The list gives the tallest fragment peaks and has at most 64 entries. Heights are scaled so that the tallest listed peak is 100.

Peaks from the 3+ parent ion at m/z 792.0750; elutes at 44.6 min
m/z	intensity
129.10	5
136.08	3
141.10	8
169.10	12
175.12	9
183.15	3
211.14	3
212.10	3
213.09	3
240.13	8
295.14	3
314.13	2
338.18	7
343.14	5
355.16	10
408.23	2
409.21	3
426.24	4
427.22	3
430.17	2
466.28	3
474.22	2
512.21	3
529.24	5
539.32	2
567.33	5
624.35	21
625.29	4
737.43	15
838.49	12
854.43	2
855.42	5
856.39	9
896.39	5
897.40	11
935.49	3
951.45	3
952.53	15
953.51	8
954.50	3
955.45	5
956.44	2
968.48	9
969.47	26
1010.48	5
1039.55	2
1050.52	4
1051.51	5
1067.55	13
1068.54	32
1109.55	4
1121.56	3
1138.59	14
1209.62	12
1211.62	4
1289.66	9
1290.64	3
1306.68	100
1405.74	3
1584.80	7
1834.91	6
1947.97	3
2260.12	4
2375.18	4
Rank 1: LPNTLSGGGGNVPAADNTLGTKYR isolated at M+1 0.65; alternatively LPNTLSGGGGN(+0.98)VPAADNTLGTKYR 0.15; alternatively anything else 0.20
Protein match: IPTL-CTERM protein sorting domain-containing protein (MELA_00855, A0A564ZIL9) | Residues: 150-173 | Species: Candidatus Methylomirabilis
Peak assignments for the leading candidate: 175.12 -> y1, 338.18 -> y2, 466.28 -> y3, 567.33 -> y4, 624.35 -> y5, 737.43 -> y6, 838.49 -> y7, 952.53 -> y8, 1138.59 -> y10, 1209.62 -> y11, 1405.74 -> y13, 1834.91 -> y19, 1947.97 -> y20, 2260.12 -> y23, 211.14 -> b2, 426.24 -> b4, 539.32 -> b5, 854.43 -> b10, 968.48 -> b11, 1067.55 -> b12, 1306.68 -> b15, 935.49 -> y8-NH3, 1121.56 -> y10-NH3, 408.23 -> b4-H2O, 409.21 -> b4-NH3, 951.45 -> b11-NH3, 1050.52 -> b12-NH3, 1289.66 -> b15-NH3, 183.15 -> a2, 1039.55 -> a12, 141.10 -> internal PA-CO, 169.10 -> internal PA, 212.10 -> internal PN, 240.13 -> internal PAA, 355.16 -> internal PAAD, 136.08 -> imm Y, 855.42 -> b10 iso1

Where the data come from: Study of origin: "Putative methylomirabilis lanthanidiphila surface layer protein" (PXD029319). Organism of origin: Candidatus Methylomirabilis lanthanidiphila. Digestion was done with trypsin. MS used: Q Exactive.